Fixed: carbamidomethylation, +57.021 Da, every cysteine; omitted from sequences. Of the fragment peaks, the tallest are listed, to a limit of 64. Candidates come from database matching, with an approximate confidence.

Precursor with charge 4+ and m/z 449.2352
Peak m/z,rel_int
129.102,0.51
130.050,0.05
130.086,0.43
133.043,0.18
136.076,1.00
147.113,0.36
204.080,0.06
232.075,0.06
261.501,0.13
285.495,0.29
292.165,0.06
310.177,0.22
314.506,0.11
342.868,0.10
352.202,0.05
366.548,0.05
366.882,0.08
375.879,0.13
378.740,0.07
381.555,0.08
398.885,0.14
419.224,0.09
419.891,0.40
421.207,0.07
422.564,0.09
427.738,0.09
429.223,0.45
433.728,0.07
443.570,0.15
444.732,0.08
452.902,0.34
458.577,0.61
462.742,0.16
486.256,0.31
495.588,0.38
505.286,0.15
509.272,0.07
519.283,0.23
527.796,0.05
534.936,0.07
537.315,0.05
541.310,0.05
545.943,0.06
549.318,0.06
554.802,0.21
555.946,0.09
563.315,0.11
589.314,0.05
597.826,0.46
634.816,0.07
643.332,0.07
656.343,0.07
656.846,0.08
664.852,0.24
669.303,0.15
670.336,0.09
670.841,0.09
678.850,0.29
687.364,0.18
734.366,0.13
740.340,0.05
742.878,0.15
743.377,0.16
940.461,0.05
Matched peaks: 129.102 y1-18, 130.086 y1-17, 133.043 imm(C(cam)), 136.076 imm(Y), 147.113 y1, 204.080 internal AC-28, 232.075 internal AC, 285.495 b8^3+, 292.165 y2-18, 310.177 y2, 314.506 b9^3+, 352.202 b10^3+, 375.879 b11^3+, 419.224 b8-17^2+, 421.207 y3-17, 427.738 b8^2+, 429.223 b12^3+, 444.732 parent-18^4+, 452.902 b13^3+, 462.742 b9-17^2+, 495.588 b14^3+, 509.272 y4, 519.283 b10-17^2+, 527.796 b10^2+, 554.802 b11-17^2+, 563.315 b11^2+, 643.332 b12^2+, 669.303 y5, 670.336 b13-17^2+, 670.841 b13-17^2+ isotope, 678.850 b13^2+, 734.366 b14-17^2+, 740.340 y6, 742.878 b14^2+, 743.377 b14^2+ isotope, 940.461 y8
Best match: AAARRGRDSLACAQYK
P(correct): 99%
Could also be: none
Matched intensity: 64%; Bonds covered: 8 of 15; From protein: Longitudinals lacking protein, isoforms F/I/K/T-like isoform X4 (LOC113498135, A0A7E5VZX1); Position in protein: 317-332; Organism: Trichoplusia ni; Neutral mass: 1792.912 Da

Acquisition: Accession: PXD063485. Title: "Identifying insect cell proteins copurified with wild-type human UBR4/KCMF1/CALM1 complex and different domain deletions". Sample organism: Trichoplusia ni. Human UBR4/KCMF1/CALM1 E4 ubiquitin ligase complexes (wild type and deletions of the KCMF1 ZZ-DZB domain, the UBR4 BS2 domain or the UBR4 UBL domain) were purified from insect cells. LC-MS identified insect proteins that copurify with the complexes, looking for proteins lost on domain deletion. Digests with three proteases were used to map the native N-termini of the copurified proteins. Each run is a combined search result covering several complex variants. Protease used: trypsin. These are HCD spectra acquired on Orbitrap Exploris 480.